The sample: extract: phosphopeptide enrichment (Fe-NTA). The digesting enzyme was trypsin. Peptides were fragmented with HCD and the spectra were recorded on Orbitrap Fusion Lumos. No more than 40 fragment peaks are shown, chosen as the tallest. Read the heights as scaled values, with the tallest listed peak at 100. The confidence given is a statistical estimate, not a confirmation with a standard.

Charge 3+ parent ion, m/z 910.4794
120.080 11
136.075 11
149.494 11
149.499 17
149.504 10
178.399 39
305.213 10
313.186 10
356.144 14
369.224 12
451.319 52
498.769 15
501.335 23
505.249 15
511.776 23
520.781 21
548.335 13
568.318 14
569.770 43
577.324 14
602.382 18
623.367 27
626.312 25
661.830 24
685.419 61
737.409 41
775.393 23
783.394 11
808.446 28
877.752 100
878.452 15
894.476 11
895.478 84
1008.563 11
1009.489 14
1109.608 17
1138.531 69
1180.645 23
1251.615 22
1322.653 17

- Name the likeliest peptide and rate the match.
  (tmtpro)-PVTT(ph)PEEIAQVATISANGDK(tmtpro)
Conf.: 98%

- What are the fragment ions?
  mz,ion
895.478,y(6)
1138.531,b(7)
685.419,b(4)-H3PO4
451.319,y(1)
737.409,y(4)
808.446,y(5)
623.367,y(3)
1180.645,y(9)
501.335,b(2)
1251.615,b(8)
602.382,b(3)
1322.653,b(9)
1109.608,y(8)
878.452,y(6)-NH3
356.144,int. PEE
1009.489,b(6)
548.335,y(2)-H2O
1008.563,y(7)
783.394,b(4)
305.213,tag ion
313.186,int. IAQ

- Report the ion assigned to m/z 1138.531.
  Peak m/z 1138.531 -> b(7): the first 7 residues (PVTTPEE), charge 1+.

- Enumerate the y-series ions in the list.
  y1, y3, y4, y5, y6, y7, y8 and y9.

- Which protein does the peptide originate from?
  60 kDa heat shock protein, mitochondrial (HSPD1, P10809), residues 161 to 180.